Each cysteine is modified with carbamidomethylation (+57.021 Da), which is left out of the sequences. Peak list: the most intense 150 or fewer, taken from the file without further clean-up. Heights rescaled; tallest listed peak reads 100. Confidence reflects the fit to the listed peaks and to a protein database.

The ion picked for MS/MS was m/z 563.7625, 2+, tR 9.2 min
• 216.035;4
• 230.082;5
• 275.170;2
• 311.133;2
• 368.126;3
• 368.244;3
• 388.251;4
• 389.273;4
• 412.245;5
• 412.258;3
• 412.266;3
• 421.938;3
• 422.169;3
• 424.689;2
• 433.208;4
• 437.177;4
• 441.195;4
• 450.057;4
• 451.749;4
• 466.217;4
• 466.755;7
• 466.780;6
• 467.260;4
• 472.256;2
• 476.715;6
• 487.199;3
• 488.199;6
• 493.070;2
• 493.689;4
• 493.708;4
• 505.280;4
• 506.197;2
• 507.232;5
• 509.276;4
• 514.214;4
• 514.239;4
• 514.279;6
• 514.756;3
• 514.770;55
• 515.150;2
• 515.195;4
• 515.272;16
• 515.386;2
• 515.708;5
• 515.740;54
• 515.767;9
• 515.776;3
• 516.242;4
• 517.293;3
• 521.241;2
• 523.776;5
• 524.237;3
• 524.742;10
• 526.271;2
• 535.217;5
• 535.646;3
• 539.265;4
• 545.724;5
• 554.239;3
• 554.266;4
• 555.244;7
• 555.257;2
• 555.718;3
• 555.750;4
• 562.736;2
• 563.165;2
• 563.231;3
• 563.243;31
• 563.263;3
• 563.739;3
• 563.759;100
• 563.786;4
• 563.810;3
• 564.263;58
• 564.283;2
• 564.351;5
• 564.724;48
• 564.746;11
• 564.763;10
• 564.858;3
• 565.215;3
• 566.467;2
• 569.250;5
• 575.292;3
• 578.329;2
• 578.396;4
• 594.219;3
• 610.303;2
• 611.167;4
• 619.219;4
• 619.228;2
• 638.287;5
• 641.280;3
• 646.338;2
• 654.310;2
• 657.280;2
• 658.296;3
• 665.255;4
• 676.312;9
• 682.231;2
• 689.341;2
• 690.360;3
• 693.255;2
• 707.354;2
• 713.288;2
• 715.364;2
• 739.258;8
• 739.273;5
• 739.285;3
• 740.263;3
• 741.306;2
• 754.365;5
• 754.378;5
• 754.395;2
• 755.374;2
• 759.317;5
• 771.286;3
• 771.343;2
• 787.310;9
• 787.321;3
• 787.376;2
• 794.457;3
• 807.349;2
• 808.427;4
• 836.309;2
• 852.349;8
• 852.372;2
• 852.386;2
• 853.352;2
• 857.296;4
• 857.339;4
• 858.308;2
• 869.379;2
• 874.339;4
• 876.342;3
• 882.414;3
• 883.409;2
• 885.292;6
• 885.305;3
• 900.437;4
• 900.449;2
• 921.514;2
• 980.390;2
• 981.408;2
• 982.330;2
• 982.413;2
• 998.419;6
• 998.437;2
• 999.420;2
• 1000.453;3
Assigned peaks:
275.170,y_2
388.251,y_3
517.293,y_4
646.338,y_5
998.419,y_8
739.273,b_6
852.349,b_7
980.390,b_8
715.364,y_6-H3PO4
900.437,y_8-H3PO4
981.408,y_8-NH3
641.280,b_6-H3PO4
754.378,b_7-H3PO4
882.414,b_8-H3PO4
514.770,prec-H3PO4^2
555.244,prec-NH3^2
563.759,prec^2
515.272,prec-H3PO4^2 isotope
555.750,prec-NH3^2 isotope
564.263,prec^2 isotope
755.374,b_7-H3PO4 isotope
853.352,b_7 isotope
982.413,y_8-NH3 isotope
999.420,y_8 isotope
Peptide: KGQS(ph)EEIQK
Confidence in the match: very high, 99%
Modified residues: phosphorylation on S4 | Molecular formula: C43H76N13O20P | Calculated mass: 1125.5067 Da | Matched intensity: 34% | Protein: Large ribosomal subunit protein eL24 (RPL24, P83731) | Location: 61-69 | Observed mass: 1125.510 Da

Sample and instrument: The sample was obtained from Homo sapiens. Conditions of this sample: strain: HEK293T; material: cell lysate; extract: TiO2 phosphopeptide enrichment. Peptides were generated by digestion with trypsin.